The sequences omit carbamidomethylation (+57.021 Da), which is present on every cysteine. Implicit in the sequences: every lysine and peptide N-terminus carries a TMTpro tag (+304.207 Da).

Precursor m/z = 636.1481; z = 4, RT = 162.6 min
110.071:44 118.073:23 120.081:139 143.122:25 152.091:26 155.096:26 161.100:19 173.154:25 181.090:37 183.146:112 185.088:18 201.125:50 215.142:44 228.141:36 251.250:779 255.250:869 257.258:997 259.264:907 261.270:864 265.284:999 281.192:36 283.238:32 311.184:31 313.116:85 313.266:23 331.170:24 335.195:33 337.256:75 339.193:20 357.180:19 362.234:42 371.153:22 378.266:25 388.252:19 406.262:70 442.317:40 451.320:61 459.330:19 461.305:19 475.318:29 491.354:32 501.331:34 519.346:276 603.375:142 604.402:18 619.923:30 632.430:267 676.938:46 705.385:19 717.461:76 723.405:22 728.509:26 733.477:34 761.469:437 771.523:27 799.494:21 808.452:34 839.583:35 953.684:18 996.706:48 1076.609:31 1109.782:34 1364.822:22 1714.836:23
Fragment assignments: {"451.320": "y1+", "442.317": "y2++", "996.706": "y3+", "1109.782": "y4+", "619.923": "y5++", "676.938": "y6++", "733.477": "y7++", "406.262": "b1+", "519.346": "b2+", "632.430": "b3+", "761.469": "b4+", "1076.609": "b7+", "501.331": "b2-H2O+", "378.266": "a1+", "491.354": "a2+"}
Putative peptide: TLLEISDLNELLKK
Estimated confidence: 0.99
Elemental formula: C97[13C]21H204N20[15N]6O33
Monoisotopic mass: 2540.5611 Da
Precursor mass error: +0.9 ppm
Intensity explained: 17%
Observed mass: 2540.563 Da
Stretches of unproven order: I5-D7

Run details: Organism(s): Cricetulus griseus. Recorded for this sample: run type: fraction series; strain: CHO-K1 GS; material: cells; extract: tryptic peptides, high pH reversed-phase fraction; fraction: fraction 4. Protein digestion was performed with trypsin. Note that the instrument was timsTOF Pro.